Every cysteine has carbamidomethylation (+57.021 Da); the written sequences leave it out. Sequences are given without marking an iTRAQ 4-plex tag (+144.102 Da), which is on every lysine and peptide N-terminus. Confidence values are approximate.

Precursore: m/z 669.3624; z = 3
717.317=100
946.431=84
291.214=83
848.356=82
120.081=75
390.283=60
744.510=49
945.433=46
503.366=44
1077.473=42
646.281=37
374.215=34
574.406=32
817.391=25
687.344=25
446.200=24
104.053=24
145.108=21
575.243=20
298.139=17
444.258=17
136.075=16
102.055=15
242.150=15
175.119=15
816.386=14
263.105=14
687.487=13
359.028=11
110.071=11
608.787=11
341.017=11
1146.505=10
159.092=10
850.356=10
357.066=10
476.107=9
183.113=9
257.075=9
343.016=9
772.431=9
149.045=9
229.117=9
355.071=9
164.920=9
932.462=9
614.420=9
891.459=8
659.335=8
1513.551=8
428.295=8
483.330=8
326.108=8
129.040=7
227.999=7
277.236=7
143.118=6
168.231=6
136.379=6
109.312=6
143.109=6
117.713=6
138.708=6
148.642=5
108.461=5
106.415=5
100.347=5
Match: GEDEAAMVESVGLALVK (0.99)
Theoretical neutral mass: 2005.0645 Da | Mass error: +0.4 ppm | Matched intensity: 47% | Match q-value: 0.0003 | Protein's organism: Mus musculus | Precursor neutral mass: 2005.065 Da | Stretches of unproven order: G1-D3, V8-V11
Assigned peaks:
102.055 imm E
104.053 imm M
145.108 cleaved tag
229.117 internal VE
242.150 internal GLA
291.214 y1
390.283 y2
446.200 b3
503.366 y3
574.406 y4
575.243 b4
646.281 b5
687.487 y5
717.317 b6
744.510 y6
772.431 y14-17^2
848.356 b7

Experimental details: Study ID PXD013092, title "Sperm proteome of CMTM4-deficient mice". This one is from Mus musculus. Digestion was done with trypsin. Measurements were performed with Q Exactive as the instrument.